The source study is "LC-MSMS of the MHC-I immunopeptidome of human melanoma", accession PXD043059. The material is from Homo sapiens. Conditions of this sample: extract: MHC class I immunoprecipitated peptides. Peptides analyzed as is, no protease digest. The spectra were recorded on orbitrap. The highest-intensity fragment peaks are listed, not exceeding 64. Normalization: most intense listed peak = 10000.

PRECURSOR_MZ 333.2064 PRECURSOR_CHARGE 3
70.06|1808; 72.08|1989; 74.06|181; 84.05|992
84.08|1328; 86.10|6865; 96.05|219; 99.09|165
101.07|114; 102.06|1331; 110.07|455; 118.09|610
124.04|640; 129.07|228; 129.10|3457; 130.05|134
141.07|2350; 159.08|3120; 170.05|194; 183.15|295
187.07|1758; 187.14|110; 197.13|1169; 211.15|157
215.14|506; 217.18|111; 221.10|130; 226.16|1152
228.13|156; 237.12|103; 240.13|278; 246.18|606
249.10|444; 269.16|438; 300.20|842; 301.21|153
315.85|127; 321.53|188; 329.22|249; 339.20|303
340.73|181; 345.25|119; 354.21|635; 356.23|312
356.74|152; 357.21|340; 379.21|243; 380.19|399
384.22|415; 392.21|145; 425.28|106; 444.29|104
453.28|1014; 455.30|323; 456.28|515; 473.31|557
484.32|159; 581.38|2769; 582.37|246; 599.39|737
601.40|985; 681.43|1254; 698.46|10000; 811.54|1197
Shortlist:
1. GEIPKQVKV 0.99
Mods: none
Molecular formula: C45H80N12O13
Matched intensity: 72%
Stretches of unproven order: G1-E2
Fragment ions: 698.46 is y6, 86.10 is L/I immonium, 159.08 is a2, 581.38 is PKQVK internal, 72.08 is V immonium, 70.06 is P immonium, 187.07 is b2, 102.06 is E immonium, 84.08 is K-NH3 immonium, 681.43 is y6-NH3, 811.54 is y7, 226.16 is PK internal, 453.28 is PKQV internal, 84.05 is E-H2O immonium, 601.40 is y5, 354.21 is PKQ internal, 118.09 is y1, 246.18 is y2, 473.31 is y4, 456.28 is y4-NH3, 455.30 is y4-H2O, 356.23 is KQV internal, 183.15 is IP-CO internal, 484.32 is KQVK internal, 211.15 is IP internal, 228.13 is QV internal, 301.21 is y5++, 345.25 is y3, 101.07 is Q immonium